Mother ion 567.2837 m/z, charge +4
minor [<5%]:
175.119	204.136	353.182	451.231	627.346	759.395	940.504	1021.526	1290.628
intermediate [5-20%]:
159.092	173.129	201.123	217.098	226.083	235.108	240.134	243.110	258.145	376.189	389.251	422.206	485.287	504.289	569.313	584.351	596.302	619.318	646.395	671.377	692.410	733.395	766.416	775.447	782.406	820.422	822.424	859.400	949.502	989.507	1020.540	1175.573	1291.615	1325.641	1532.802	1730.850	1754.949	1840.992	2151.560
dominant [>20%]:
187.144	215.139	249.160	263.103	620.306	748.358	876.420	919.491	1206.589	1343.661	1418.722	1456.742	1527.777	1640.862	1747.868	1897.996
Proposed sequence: YINQSEIKDWLQEDSNRK (confident)
Chemical formula: C98H152N28O34 | Error: +1.4 ppm | Bonds covered: 9 of 17 | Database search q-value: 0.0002 | From protein: Ubiquinone biosynthesis O-methyltransferase, mitochondrial (COQ3, O93995) | Residues: 272-289 | Protein's organism: Candida albicans | Observed mass: 2265.106 Da | Order not fixed by the main ion series: Y1-Q4, S5-I7, S15-K18
Assigned peaks: 159.092 is W immonium; 249.160 is a2; 504.289 is y4; 619.318 is y5; 748.358 is y6; 859.400 is y7-NH3; 876.420 is y7; 989.507 is y8; 1175.573 is y9; 1290.628 is y10; 1418.722 is y11; 1730.850 is y14-NH3; 1747.868 is y14

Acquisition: Species sampled: Candida albicans. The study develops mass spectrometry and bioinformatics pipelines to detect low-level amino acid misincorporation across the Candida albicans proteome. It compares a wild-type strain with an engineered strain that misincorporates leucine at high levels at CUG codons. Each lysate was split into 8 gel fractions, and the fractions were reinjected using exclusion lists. Sample details: strain: T0; genotype: wild type; material: cells; medium: YPD; time: exponential phase (OD 1.0-1.5). The enzyme used for digestion was trypsin. Instrument used: Q Exactive.